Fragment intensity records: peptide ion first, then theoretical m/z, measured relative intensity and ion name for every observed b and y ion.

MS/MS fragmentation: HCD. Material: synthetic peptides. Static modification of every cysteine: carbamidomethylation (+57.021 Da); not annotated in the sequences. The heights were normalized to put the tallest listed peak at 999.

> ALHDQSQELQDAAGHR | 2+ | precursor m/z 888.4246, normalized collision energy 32
[175.12,200] <y1>
[312.18,60] <y2>
[322.19,400] <b3>
[369.20,160] <y3>
[437.21,280] <b4>
[440.24,100] <y4>
[511.27,440] <y5>
[565.27,170] <b5>
[626.30,170] <y6>
[652.30,90] <b6>
[727.83,110] <y13^2+>
[754.36,170] <y7>
[796.36,999] <y14^2+>
[852.91,90] <y15^2+>
[867.44,200] <y8>
[909.41,160] <b8>
[996.49,170] <y9>
[1124.54,180] <y10>
[1211.58,310] <y11>
[1265.58,130] <b11>
[1339.63,260] <y12>
[1454.66,460] <y13>

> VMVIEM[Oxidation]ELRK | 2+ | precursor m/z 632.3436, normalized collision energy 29
[147.11,88] <y1>
[231.12,999] <b2>
[303.21,88] <y2>
[330.18,470] <b3>
[411.21,59] <y6^2+>
[416.30,88] <y3>
[467.75,235] <y7^2+>
[517.29,588] <y8^2+>
[545.34,59] <y4>
[582.81,411] <y9^2+>
[692.38,147] <y5>
[821.42,558] <y6>
[934.50,676] <y7>
[1033.57,588] <y8>
[1164.61,88] <y9>

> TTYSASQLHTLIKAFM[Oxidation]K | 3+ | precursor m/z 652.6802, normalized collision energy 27
[147.11,136] <y1>
[203.10,454] <b2>
[640.35,45] <y5>
[716.90,136] <y12^2+>
[752.42,227] <y13^2+>
[753.43,136] <y6>
[795.94,590] <y14^2+>
[877.47,999] <y15^2+>
[927.99,45] <y16^2+>